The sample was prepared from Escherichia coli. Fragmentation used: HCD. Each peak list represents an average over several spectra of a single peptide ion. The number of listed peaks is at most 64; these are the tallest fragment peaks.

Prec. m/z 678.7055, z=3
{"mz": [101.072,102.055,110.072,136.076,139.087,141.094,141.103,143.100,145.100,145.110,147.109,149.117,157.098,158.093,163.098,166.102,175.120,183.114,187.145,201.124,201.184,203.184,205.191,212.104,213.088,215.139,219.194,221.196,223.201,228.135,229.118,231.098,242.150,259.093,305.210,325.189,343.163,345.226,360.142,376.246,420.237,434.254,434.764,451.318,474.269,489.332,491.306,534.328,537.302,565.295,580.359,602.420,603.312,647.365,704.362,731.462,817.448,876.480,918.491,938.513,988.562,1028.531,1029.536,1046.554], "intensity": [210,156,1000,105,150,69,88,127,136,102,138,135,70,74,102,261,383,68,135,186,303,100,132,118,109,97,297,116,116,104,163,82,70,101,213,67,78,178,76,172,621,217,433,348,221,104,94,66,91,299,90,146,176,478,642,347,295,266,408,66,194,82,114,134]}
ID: (+304.21)-N(+0.98)LNLDLQTLTEEAVR - 95%
Molecular formula: C80[13C]7H148N23[15N]O31; Matched intensity: 38%; Bond coverage: 10 of 14; Organism: Escherichia coli; Stretches of unproven order: L2-N3, L4-L6, A13-V14
Interpreted peaks:
mz,ion
101.072,imm(Q)
102.055,imm(E)
158.093,y1-NH3+
175.120,y1+
305.210,intact tag
343.163,int NLD
345.226,y3+
360.142,int TEE
420.237,b1+
474.269,y4+
603.312,y5+
647.365,b3+
704.362,y6+
817.448,y7+
918.491,y8+
988.562,b6+
1028.531,y9-H2O+
1029.536,y9-NH3+
1046.554,y9+